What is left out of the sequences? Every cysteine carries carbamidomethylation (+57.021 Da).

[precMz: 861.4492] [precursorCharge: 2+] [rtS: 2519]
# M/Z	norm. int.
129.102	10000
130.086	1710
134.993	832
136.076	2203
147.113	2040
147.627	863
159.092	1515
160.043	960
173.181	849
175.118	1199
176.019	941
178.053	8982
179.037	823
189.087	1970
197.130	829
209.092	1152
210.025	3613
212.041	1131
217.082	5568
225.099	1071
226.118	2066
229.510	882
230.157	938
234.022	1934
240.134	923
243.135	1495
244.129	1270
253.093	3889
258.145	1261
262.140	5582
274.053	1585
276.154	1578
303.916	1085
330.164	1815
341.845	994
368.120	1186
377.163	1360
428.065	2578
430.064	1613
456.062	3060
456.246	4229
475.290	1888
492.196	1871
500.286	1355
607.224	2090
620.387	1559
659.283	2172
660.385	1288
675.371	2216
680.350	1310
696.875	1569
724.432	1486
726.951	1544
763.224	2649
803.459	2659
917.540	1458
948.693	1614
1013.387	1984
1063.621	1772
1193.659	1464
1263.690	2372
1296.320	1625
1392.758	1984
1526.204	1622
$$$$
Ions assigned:
y1-H2O: 129.102
y1-NH3: 130.086
y1: 147.113
a2: 189.087
b2: 217.082
y2-H2O: 258.145
y2: 276.154
b3: 330.164
y4: 475.290
b6: 659.283
y6: 675.371
y12++: 696.875
y7: 803.459
y9: 1063.621
y11: 1263.690
y12: 1392.758
Call: SELEAEFIKEAAKEK
Conf.: almost certain
PTMs: none | Theoretical neutral mass: 1720.8883 Da | Precursor error: -2.6 ppm | Cleavages seen: 9 of 14 | Order not fixed by the main ion series: S1-E2, A5-E6, F7-I8, E10-A11, A12-K13

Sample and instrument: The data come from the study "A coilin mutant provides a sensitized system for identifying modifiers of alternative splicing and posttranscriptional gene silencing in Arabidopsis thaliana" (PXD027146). The sample material stems from Arabidopsis thaliana. Sample details: strain: Col-0; material: seedlings; time: 2 weeks old. Peptides were produced with trypsin as the protease. Run on Q Exactive, fragmented with HCD.